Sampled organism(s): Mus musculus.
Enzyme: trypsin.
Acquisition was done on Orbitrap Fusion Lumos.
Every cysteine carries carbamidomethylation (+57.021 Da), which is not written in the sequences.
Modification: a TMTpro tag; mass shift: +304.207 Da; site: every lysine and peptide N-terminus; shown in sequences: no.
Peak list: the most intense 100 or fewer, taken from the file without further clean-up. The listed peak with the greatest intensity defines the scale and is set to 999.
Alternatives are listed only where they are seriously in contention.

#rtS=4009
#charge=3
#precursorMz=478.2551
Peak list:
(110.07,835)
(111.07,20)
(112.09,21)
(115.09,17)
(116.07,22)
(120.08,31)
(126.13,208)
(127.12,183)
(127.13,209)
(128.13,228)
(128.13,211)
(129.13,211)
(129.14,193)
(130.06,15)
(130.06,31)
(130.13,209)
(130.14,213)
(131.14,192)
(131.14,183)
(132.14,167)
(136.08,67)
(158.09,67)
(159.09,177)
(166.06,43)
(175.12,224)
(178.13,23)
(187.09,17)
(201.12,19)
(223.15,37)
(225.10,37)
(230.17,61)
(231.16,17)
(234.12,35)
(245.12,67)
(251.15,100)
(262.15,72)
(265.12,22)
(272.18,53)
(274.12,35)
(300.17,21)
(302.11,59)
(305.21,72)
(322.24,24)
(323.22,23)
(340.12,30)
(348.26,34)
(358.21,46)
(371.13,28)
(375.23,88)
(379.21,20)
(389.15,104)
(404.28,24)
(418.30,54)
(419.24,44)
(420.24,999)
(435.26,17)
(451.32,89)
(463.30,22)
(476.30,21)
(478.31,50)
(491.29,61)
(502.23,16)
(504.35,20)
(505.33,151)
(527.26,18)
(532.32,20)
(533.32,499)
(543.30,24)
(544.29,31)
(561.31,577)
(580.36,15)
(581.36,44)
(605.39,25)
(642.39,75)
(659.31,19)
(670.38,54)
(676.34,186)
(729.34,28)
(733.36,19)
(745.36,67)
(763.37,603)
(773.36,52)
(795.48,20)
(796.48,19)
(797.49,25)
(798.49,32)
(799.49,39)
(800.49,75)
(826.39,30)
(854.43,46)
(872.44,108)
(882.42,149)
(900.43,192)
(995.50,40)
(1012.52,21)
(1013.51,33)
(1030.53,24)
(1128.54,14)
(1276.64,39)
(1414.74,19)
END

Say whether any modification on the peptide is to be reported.
No, none to report.

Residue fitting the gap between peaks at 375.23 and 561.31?
Between the peaks lies a gap of 186.08, matching tryptophan (W), for which the residue mass is 186.08.

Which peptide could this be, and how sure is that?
{"DLHSDWLSR": "confident, 99%"}

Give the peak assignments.
y1 (175.12), y2 (262.15), y3 (375.23), y4 (561.31), y5 (676.34), y6 (763.37), y7 (900.43), y8 (1013.51), b1 (420.24), b2 (533.32), b3 (670.38), b4 2+ (379.21), b5 (872.44), y1-NH3 (158.09), y2-NH3 (245.12), y3-NH3 (358.21), y4-H2O (543.30), y4-NH3 (544.29), y5-NH3 (659.31), y6-H2O (745.36), y7-H2O (882.42), y8-H2O (995.50), b5-H2O (854.43), a2 (505.33), a3 (642.39), int LS (201.12), int LH-CO (223.15), int HS (225.10), int LH (251.15), int WL-CO (272.18), int DW-CO (274.12), int WL (300.17), int DW (302.11), int HSD (340.12), int SDW-H2O (371.13), int SDW (389.15), int SDWL (502.23), immonium H (110.07), immonium R-NH3 (112.09), immonium W (159.09), cleaved tag (305.21), reporter (126.13), reporter (127.12), reporter (127.13), reporter (128.13), reporter (128.13), reporter (129.13), reporter (129.14), reporter (130.13), reporter (130.14), reporter (131.14), reporter (131.14), reporter (132.14), immonium H isotope (111.07)

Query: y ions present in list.
y1, y2, y3, y4, y5, y6, y7 and y8.

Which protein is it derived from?
N(4)-(beta-N-acetylglucosaminyl)-L-asparaginase (Aga, Q64191), residues 153 to 161.

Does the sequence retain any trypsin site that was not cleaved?
Zero.

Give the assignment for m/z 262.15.
m/z: 262.15 | Ion: y2 | Description: the last 2 residues (SR), charge 1+